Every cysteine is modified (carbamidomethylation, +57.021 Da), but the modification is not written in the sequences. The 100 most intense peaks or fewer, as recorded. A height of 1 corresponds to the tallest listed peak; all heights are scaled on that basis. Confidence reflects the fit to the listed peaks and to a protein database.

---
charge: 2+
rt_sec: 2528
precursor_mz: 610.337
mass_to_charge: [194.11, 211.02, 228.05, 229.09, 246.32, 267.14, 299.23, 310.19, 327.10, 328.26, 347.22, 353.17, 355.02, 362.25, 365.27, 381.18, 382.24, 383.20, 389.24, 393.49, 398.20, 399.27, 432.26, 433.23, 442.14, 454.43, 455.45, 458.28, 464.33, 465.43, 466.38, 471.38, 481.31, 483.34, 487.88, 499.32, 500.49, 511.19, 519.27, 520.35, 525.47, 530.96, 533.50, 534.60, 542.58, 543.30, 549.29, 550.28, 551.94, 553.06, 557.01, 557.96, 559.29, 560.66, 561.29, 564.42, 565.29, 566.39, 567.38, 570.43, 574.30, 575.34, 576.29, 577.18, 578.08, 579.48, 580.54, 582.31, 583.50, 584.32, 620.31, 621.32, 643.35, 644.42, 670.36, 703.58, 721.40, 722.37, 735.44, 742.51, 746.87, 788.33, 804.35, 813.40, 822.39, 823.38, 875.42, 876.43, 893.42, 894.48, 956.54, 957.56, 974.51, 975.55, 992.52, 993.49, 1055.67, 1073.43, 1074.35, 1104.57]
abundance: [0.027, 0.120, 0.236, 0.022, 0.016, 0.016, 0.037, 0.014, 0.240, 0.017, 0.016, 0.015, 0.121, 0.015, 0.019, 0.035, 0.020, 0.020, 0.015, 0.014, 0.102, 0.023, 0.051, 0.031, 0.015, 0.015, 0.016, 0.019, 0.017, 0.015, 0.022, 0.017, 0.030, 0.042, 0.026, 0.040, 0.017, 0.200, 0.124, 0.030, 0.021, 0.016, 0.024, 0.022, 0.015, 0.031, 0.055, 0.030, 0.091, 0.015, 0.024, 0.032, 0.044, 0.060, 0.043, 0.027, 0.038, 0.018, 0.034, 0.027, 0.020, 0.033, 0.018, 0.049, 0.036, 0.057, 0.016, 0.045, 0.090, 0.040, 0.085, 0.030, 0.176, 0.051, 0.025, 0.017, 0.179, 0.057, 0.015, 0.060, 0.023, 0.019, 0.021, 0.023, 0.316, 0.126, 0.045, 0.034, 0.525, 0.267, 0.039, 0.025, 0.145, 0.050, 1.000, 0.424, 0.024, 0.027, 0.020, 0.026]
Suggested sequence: VQVATTTSWVK
Assignment confidence: 99%
PTMs: none | Formula: C55H90N14O17 | Theoretical neutral mass: 1218.6608 Da | Backbone bonds with an ion: 8 of 10 | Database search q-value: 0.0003 | Neutral mass: 1218.659 Da
Fragment matches: y9 = 992.52, y8 = 893.42, y9 isotope = 993.49, y7 = 822.39, y8 isotope = 894.48, b3 = 327.10, b2 = 228.05, y6 = 721.40, b9 = 974.51, y7 isotope = 823.38, y4 = 519.27, b2-NH3 = 211.02, b4 = 398.20, y10-H2O^2+ = 551.94, y5 = 620.31, y6 isotope = 722.37, y3 = 432.26, y8-H2O = 875.42, b6-H2O = 582.31, b5 = 499.32, b9-H2O = 956.54, a3 = 299.23, b4-NH3 = 381.18, b5-H2O = 481.31, y4 isotope = 520.35, y5 isotope = 621.32, b4 isotope = 399.27, y7-H2O = 804.35, b5 isotope = 500.49

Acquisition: This one is from Trypanosoma cruzi Dm28c. Proteins were proteolysed with trypsin. Analysis was carried out on LTQ Orbitrap XL ETD. The fragment scans are low resolution (about ±0.5 m/z).